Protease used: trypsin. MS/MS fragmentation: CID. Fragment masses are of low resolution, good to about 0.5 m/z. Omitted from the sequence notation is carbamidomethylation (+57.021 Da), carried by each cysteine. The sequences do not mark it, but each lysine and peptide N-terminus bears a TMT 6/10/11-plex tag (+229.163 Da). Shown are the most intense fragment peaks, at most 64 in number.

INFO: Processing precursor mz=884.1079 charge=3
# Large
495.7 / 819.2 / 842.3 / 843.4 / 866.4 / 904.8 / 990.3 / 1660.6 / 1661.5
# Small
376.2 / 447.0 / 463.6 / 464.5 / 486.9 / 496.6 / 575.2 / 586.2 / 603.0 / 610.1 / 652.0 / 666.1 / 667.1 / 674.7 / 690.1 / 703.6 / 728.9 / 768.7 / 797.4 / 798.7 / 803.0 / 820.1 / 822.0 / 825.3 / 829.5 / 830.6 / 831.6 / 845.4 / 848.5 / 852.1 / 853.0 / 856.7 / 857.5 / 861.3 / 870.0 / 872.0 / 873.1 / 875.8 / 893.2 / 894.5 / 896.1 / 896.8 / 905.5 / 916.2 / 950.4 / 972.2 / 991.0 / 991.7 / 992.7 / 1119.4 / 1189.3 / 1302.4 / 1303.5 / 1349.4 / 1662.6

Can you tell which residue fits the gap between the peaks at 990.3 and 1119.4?
The match is glutamate (E): gap 129.1, residue mass 129.0.

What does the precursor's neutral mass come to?
The neutral mass is 2649.302 Da, from (m/z − 1.00728) × 3.

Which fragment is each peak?
376.2 = y1 +K, 610.1 = y3 +SM[Oxidation], 667.1 = y4 +G, 893.2 = y6 +PE, 447.0 = y6^2+, 990.3 = y7 +P, 495.7 = y7^2+, 1119.4 = y8 +E, 674.7 = y10^2+ +ND, 856.7 = y13^2+ +SYL, 904.8 = y14^2+ +P, 842.3 = b5, 1302.4 = b9, 1660.6 = b12 +NDE, 825.3 = b5-17, 666.1 = y10-17^2+ or y10-18^2+, 843.4 = b5 isotope, 1661.5 = b12 isotope

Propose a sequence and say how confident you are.
NQQEIPSYLNDEPPEGSM[Oxidation]K
P(correct): 99%
Alternatives: none

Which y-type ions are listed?
y1, y3, y4, y6, y7, y8, y10, y13 and y14.

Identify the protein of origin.
Transmembrane protein 263 (TMEM263, Q8WUH6), residues 7 to 25.